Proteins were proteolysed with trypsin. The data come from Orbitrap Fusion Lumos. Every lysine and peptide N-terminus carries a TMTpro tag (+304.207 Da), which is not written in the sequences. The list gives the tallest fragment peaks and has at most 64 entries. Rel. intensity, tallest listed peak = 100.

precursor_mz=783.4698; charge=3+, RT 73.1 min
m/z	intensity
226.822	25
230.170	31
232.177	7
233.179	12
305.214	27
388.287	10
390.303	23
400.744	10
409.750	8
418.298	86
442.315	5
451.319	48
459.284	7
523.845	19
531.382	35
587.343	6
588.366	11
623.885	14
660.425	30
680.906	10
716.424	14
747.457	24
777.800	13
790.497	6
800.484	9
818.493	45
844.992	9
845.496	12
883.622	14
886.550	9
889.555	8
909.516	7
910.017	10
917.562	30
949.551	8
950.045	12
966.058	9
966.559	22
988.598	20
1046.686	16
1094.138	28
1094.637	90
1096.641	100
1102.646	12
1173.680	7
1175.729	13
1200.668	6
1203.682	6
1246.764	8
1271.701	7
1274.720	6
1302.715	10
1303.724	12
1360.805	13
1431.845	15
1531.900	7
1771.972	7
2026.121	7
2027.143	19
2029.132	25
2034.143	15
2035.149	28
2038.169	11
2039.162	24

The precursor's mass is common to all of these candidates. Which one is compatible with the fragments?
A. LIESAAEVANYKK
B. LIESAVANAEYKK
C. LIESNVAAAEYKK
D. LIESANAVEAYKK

B. How many b and y ions does each candidate match? 15 for A, 27 for B, 20 for C and 18 for D.

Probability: 0.99
Fragment assignments: 305.214 is cleaved tag; 390.303 is a1; 418.298 is b1; 442.315 is y2++; 451.319 is y1; 523.845 is y3++; 531.382 is b2; 588.366 is y4++; 623.885 is y5++; 660.425 is b3; 680.906 is y6++; 716.424 is y7++; 747.457 is b4; 777.800 is p-NH3+++; 790.497 is a5; 800.484 is b5-H2O; 818.493 is b5; 844.992 is y10++; 845.496 is y10++ M+1; 883.622 is y2; 909.516 is y11++; 910.017 is y11++ M+1; 917.562 is b6; 949.551 is b12++; 950.045 is b12++ M+1; 966.058 is y12++; 988.598 is b7; 1046.686 is y3; 1102.646 is b8; 1173.680 is b9; 1175.729 is y4; 1246.764 is y5; 1274.720 is a10; 1302.715 is b10; 1303.724 is b10 M+1; 1360.805 is y6; 1431.845 is y7